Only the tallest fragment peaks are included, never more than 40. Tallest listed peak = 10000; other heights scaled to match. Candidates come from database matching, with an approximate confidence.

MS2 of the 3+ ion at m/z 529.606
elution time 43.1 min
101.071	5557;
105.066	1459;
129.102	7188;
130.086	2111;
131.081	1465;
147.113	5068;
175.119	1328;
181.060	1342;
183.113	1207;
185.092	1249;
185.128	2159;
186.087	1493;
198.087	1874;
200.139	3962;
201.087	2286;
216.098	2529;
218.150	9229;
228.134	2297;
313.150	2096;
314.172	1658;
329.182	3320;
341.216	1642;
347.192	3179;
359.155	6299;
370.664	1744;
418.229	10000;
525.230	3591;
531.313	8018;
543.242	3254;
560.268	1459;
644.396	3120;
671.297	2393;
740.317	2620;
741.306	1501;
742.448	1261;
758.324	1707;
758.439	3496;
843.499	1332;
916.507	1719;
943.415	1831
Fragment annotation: y1 +K 147.113, y2 +A 218.150, y3 +E 347.192, y4 +A 418.229, y5 +L 531.313, y6 +L 644.396, y7 +N 758.439, y9 +SA 916.507, b3 +KDD 359.155, b5 +PS 543.242, b6 +Q 671.297, b7 +S 758.324, b9 +AN 943.415, y1-H2O 129.102, y1-NH3 130.086, y2-H2O 200.139, y3-H2O 329.182, b5-H2O 525.230, b7-H2O 740.317, b7-NH3 741.306, b7-H2O²⁺ 370.664, internal PS 185.092, internal LA 185.128, internal AN 186.087, internal SQ-H2O 198.087, internal AE 201.087, internal SQ 216.098, internal NL 228.134, internal PSQ 313.150, internal LAE 314.172, internal NLL 341.216, immonium Q 101.071
Putative peptide: KDDPSQSANLLAEAK [very strong]
Chemical formula: C66H111N19O26; Backbone bonds with an ion: 11 of 14; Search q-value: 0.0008; Observed mass: 1585.796 Da; Peptide ends: one end was not made by the enzyme; Stretches of unproven order: K1-D3, P4-S5

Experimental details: The sample derives from Homo sapiens. Enzymatic digestion was performed using trypsin. The peptide ions were fragmented by HCD; the mass spectrometer was Q Exactive.